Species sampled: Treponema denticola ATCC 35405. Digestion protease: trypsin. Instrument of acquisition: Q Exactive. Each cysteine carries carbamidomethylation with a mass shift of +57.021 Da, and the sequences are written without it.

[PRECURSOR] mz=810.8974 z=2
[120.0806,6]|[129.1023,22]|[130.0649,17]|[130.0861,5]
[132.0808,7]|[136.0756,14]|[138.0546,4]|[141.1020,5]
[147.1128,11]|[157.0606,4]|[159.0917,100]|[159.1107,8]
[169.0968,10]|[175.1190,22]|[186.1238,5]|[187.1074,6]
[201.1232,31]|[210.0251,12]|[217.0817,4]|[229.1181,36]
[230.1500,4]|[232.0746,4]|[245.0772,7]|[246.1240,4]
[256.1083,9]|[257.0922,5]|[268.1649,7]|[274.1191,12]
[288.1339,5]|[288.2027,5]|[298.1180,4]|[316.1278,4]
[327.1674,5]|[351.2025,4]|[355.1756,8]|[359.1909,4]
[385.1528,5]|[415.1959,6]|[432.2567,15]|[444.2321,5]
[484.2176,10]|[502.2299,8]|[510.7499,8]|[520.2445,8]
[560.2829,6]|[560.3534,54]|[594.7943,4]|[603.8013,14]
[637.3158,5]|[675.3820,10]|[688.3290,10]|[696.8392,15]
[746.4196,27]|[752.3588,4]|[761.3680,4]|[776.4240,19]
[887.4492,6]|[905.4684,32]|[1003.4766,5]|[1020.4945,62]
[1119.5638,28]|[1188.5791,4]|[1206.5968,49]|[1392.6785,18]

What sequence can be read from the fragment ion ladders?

The precursor, m/z 810.8974 with charge state 2+, has neutral mass 1619.780 Da.

y ladder, read from the C-terminal end, beginning with water plus a proton (19.018):
y1 175.1190: +156.1012 = R
y2 288.2027: +113.0837 = L/I
y4 432.2567: +144.0540 = a gap, perhaps G + S
y5 560.3534: +128.0967 = K
y6 675.3820: +115.0286 = D
y7 776.4240: +101.0420 = T
y8 905.4684: +129.0444 = E
y9 1020.4945: +115.0261 = D
y10 1119.5638: +99.0693 = V
y11 1206.5968: +87.0330 = S
y12 1392.6785: +186.0817 = W
Difference between MH+ and the last y ion: 228.11 = a gap, perhaps D + L/I, or E + V, or M + P

The b-ion series, read from the N-terminus, with a start of 1.007 (one proton):
b2 229.1181: +228.1108 = a gap, perhaps D + L/I, or E + V, or M + P
b3 415.1959: +186.0778 = W
b4 502.2299: +87.0340 = S

That gives [gap 228.1108]WSVDETDK[gap 144.0540]LR; these steps do not settle the rest. Each L may be isoleucine.

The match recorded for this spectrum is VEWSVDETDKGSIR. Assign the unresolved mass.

VE accounts for the 228.1108 gap (calc. 228.111).
GS accounts for the 144.0540 gap (calc. 144.053).
The whole peptide comes to 1619.779 Da, against 1619.780 measured.

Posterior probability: 99%
Assigned peaks: 159.0917 [W immonium], 1020.4945 [y9], 560.3534 [y5], 1206.5968 [y11], 229.1181 [b2], 905.4684 [y8], 201.1232 [a2], 1119.5638 [y10], 175.1190 [y1], 776.4240 [y7], 1392.6785 [y12], 432.2567 [y4], 696.8392 [y12 2+], 603.8013 [y11 2+], 274.1191 [internal WS], 675.3820 [y6], 484.2176 [b4-H2O], 688.3290 [y12-NH3 2+], 169.0968 [internal SV-H2O], 256.1083 [internal WS-H2O], 510.7499 [y9 2+], 502.2299 [b4], 245.0772 [internal DE], 415.1959 [b3], 560.2829 [y10 2+], 187.1074 [internal SV], 288.2027 [y2], 1003.4766 [y9-NH3], 186.1238 [internal KG], 444.2321 [y8-H2O 2+], 288.1339 [internal EW-CO], 1188.5791 [y11-H2O], 316.1278 [internal EW], 761.3680 [y13 2+], 298.1180 [internal EW-H2O], 217.0817 [internal TD], 594.7943 [y11-H2O 2+], 246.1240 [internal WS-CO], 752.3588 [y13-H2O 2+]